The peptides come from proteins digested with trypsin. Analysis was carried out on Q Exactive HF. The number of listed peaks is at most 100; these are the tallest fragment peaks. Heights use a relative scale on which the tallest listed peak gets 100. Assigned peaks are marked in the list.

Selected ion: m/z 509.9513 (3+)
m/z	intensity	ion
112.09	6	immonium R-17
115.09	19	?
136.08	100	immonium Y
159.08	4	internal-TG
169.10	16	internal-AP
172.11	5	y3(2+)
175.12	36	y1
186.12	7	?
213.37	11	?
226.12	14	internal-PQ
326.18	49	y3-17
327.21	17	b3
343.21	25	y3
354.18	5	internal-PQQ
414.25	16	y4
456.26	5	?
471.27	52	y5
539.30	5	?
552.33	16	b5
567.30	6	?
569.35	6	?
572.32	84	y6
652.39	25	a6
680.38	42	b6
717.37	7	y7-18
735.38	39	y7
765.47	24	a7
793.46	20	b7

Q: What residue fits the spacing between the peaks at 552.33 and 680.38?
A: Taking the difference yields 128.05, in agreement with glutamine (Q), residue mass 128.06.

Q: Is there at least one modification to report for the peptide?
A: No modifications to list.

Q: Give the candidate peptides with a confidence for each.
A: IGRPQQLYTGAPAR (prob. 99%)

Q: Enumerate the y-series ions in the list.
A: y1, y3, y4, y5, y6 and y7.

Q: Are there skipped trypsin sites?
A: No site was missed.

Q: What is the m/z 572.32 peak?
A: m/z 572.32 is y6: the last 6 residues (TGAPAR), charge 1+.